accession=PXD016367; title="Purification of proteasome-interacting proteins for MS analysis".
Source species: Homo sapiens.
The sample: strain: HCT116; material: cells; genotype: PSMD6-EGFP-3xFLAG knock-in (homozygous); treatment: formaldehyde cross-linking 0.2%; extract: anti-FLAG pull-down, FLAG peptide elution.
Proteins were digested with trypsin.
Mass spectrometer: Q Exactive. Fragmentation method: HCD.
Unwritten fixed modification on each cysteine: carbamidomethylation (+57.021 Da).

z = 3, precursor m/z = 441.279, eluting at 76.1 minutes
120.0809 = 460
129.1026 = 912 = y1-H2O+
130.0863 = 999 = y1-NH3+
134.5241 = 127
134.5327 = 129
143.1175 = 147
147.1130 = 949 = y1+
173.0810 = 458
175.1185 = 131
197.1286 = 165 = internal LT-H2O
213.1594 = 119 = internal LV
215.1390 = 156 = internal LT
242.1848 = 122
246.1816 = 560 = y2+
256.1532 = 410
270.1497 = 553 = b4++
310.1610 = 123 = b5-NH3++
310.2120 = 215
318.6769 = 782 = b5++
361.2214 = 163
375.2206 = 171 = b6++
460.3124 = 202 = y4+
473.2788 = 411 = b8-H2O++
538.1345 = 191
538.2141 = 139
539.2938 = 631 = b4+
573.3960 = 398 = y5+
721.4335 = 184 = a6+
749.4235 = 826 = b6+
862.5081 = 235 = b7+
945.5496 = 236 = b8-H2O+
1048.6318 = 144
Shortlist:
  [Delta:H(2)C(2)]-VQREPLLTLVK | high
Mods: an acetaldehyde adduct on the N-terminus
Theoretical neutral mass: 1320.8129 Da
Share of listed intensity explained: 75%
Backbone bonds with an ion: 6 of 10
Source protein: 26S proteasome non-ATPase regulatory subunit 2 (PSMD2, Q13200)
Residues: 179-189
Observed mass: 1320.815 Da